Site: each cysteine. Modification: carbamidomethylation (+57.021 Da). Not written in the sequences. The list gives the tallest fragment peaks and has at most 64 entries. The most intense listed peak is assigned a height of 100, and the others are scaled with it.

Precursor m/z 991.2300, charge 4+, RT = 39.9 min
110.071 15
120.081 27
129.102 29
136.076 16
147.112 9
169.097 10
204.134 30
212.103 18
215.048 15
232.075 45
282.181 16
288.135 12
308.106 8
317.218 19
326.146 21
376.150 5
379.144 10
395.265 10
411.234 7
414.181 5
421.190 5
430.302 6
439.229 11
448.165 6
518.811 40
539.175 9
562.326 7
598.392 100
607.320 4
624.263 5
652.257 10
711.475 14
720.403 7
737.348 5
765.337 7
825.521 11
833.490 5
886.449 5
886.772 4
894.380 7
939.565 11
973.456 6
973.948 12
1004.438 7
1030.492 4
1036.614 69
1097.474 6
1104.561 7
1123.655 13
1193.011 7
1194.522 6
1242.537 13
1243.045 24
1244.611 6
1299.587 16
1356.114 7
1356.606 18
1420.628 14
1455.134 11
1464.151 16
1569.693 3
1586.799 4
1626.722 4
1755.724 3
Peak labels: 147.112 (y1 +K), 204.134 (y2 +G), 317.218 (y3 +L), 430.302 (y4 +L), 598.392 (y6 +PA), 711.475 (y7 +I), 825.521 (y8 +N), 939.565 (y9 +N), 1036.614 (y10 +P), 518.811 (y10^2), 1123.655 (y11 +S), 562.326 (y11^2), 232.075 (b2 +AC), 379.144 (b3 +F), 539.175 (b4 +C), 652.257 (b5 +L), 765.337 (b6 +L), 894.380 (b7 +E), 1194.522 (b10 +GDK), 1193.011 (b20^2), 1242.537 (b21^2 +V), 1356.114 (b23^2 +LN), 129.102 (y1-H2O), 1455.134 (b25-NH3^2), 624.263 (a5), 737.348 (a6), 169.097 (int PA), 212.103 (int PN), 282.181 (int IPA), 308.106 (int CF), 326.146 (int PNN), 395.265 (int IPAL), 421.190 (int FCL), 439.229 (int PNNI), 607.320 (int PNNIPA), 110.071 (immonium H), 120.081 (immonium F), 1243.045 (b21^2 13C), 1356.606 (b23^2 13C)
Top hit: ACFCLLEGDKMDQADAQFHFVLNQSPNNIPALLGK - 0.99
Mods: only the fixed ones
Monoisotopic mass: 3960.8961 Da
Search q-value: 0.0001
From protein: RNA polymerase-associated protein CTR9 homolog (CTR9, Q6PD62)
Residues: 135-169
Measured neutral mass: 3960.891 Da

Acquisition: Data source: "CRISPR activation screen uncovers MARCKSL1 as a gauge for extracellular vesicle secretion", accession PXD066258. The specimen is from Homo sapiens. Enzyme used for proteolysis: trypsin. Fragmentation by HCD.